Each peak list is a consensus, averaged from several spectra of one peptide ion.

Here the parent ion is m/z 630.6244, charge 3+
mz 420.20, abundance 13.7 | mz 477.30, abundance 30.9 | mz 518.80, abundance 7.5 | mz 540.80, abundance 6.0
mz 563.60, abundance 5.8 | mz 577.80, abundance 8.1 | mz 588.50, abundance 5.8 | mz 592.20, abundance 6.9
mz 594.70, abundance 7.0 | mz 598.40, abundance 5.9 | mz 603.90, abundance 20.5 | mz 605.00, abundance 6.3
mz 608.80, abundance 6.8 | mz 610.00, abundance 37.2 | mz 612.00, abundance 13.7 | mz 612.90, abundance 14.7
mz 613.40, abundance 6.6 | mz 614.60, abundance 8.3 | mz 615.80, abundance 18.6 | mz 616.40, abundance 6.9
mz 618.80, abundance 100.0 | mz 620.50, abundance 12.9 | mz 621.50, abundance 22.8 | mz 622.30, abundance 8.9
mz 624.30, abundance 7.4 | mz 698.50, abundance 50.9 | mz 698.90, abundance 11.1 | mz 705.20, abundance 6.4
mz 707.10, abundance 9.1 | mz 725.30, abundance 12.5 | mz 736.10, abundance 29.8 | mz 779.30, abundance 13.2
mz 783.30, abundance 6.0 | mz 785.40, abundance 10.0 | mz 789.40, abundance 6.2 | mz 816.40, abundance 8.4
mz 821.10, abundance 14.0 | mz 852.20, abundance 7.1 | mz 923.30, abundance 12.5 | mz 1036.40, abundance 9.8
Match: M[Oxidation]EEGEIFAIETFGSTGR
P(correct): 90%
Molecular formula: C81H124N20O30S | Monoisotopic mass: 1888.8513 Da | Intensity explained: 37% | Protein: Methionine aminopeptidase 2 (fma2, O60085) | Location: 303-319 | Protein's organism: Schizosaccharomyces pombe
Fragment matches:
mz,ion
420.20,y4
477.30,y5
624.30,y6
725.30,y7
592.20,b5
705.20,b6
852.20,b7
923.30,b8
1036.40,b9
518.80,b9++
736.10,b13++
779.30,b14++
698.50,b12-H2O++
821.10,b15-H2O++

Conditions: Species sampled: Schizosaccharomyces pombe. Peptide fragmentation: CID. MS2 resolution: low (0.5 m/z tolerance).